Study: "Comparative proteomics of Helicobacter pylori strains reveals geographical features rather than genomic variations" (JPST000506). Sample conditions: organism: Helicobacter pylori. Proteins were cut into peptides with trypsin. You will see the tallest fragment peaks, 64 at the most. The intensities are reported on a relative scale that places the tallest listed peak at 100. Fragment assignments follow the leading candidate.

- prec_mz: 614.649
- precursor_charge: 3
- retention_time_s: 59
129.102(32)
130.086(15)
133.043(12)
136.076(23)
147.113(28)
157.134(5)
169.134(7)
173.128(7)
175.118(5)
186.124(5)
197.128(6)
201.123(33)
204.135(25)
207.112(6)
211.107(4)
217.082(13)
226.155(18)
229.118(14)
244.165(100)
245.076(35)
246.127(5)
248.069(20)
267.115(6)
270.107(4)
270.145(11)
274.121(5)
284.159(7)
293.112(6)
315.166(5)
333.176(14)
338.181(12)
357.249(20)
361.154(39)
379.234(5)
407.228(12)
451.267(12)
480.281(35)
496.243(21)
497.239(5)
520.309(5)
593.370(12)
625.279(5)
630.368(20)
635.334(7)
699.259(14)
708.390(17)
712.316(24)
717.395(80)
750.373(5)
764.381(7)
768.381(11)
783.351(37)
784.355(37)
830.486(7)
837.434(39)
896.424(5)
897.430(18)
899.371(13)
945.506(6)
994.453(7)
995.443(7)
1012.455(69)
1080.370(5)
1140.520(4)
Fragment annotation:
129.102  y1-H2O+
130.086  y1-NH3+
133.043  immonium C(cam)
147.113  y1+
173.128  a2+
201.123  b2+
217.082  int. ED-CO
226.155  y2-H2O+
229.118  int. DI
244.165  y2+
245.076  int. ED
246.127  int. C(cam)I-CO
248.069  int. SC(cam)
274.121  int. C(cam)I
338.181  int. SIH
357.249  y3+
361.154  int. ISC(cam)
407.228  y7-NH3++
451.267  b4+
630.368  y5+
717.395  y6+
750.373  b7-H2O+
768.381  b7+
830.486  y7+
897.430  b8+
945.506  y8+
994.453  b9-H2O+
995.443  b9-H2O+ isotope
1012.455  b9+
Peptide candidates:
#1 ISIHSTEEDISC(cam)ILPK, probability 99%
Mods: carbamidomethylation on C12
Chemical formula: C79H132N20O28S
Calculated monoisotopic mass: 1840.9241 Da
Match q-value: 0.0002
From protein: Beta sliding clamp (dnaN, O25242)
Residues: 186-201
Observed mass: 1840.925 Da
Residues the ladder does not order: I1-S2, I3-H4, S5-E7, C12-I13